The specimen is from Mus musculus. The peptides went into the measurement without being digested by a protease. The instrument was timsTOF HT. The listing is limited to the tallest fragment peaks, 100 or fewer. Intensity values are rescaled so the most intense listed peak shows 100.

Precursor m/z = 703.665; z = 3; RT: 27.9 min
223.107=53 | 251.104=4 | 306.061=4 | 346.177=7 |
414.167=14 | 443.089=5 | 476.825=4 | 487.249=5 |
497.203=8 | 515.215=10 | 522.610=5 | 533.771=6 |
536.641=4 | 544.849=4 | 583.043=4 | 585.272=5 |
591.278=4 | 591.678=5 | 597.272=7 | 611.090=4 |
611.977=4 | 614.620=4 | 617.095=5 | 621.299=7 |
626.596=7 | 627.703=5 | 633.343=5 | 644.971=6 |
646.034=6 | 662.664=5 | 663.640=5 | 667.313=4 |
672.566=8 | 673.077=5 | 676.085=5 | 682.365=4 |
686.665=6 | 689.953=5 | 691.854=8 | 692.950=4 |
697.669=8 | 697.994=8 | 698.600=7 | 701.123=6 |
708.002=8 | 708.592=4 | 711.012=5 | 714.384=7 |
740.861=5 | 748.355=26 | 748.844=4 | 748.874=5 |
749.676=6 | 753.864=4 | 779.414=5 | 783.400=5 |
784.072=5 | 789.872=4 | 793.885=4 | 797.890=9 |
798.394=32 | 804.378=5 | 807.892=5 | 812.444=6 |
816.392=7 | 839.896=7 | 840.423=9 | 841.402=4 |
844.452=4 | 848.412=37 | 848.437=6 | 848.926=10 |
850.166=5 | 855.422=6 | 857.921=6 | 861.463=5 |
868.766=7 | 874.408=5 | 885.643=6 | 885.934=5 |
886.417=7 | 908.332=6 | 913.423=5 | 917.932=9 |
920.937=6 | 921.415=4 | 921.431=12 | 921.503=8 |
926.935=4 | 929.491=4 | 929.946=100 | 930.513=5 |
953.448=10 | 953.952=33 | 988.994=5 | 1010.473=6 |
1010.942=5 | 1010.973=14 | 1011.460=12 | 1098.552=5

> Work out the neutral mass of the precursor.
Mass (neutral) 2107.973 Da, computed as (m/z − 1.00728) × 3.

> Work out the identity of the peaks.
a2 = 223.107, b2 = 251.104, b3 = 414.167, b4-H2O = 497.203, b4 = 515.215, prec-H2O^3+ = 697.669, prec-NH3^3+ = 697.994, y13^2+ = 748.355, y14^2+ = 797.890, y15-NH3^2+ = 839.896, y15^2+ = 848.412, y8 = 848.437, b15^2+ = 917.932, y16-H2O^2+ = 920.937, y16-NH3^2+ = 921.431, y16^2+ = 929.946, b16^2+ = 953.448, b17^2+ = 1010.473

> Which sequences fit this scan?
SYYTVFDRDNNRVGFANA, very strong, 99%